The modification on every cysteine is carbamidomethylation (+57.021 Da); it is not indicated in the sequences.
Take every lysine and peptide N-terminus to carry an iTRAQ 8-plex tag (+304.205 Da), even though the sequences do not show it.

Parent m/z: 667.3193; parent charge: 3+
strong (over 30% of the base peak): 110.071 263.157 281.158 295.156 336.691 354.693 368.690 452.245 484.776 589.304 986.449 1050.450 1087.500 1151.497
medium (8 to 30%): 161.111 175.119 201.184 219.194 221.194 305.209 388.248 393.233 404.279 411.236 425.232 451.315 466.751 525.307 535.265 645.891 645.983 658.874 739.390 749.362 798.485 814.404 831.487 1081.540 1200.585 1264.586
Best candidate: M(+15.99)HFLTGDENEAM(+15.99)LR - very high, 99%
Molecular formula: C77[13C]7H134N23[15N]O28S2
Theoretical neutral mass: 1998.9446 Da
Mass error: -4.3 ppm
Matched intensity: 58%
Bond coverage: 7 of 13
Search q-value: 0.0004
Organism: Phaeodactylum tricornutum
Stretches of unproven order: G6-E8, N9-L13
Labelled peaks: imm(H) (110.07) | y(1) (175.12) | b(2) 2+ (295.16) | cleaved tag (305.21) | b(3) 2+ (368.69) | b(4) 2+ (425.23) | b(1) (452.25) | b(5)-H2O 2+ (466.75) | b(2)-CH4SO (525.31) | b(2) (589.30) | prec-CH4SO 3+ (645.98) | y(6) (749.36) | y(7)-CH4SO (814.40) | y(9)-CH4SO (986.45) | y(9) (1050.45) | y(10)-CH4SO (1087.50) | y(10) (1151.50) | y(11)-CH4SO (1200.59) | y(11) (1264.59)

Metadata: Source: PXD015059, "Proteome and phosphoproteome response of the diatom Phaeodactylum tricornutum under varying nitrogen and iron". Derived from Phaeodactylum tricornutum. Experimental condition: material: cells. The proteins underwent trypsin digestion. For these measurements the instrument was LTQ Orbitrap Velos.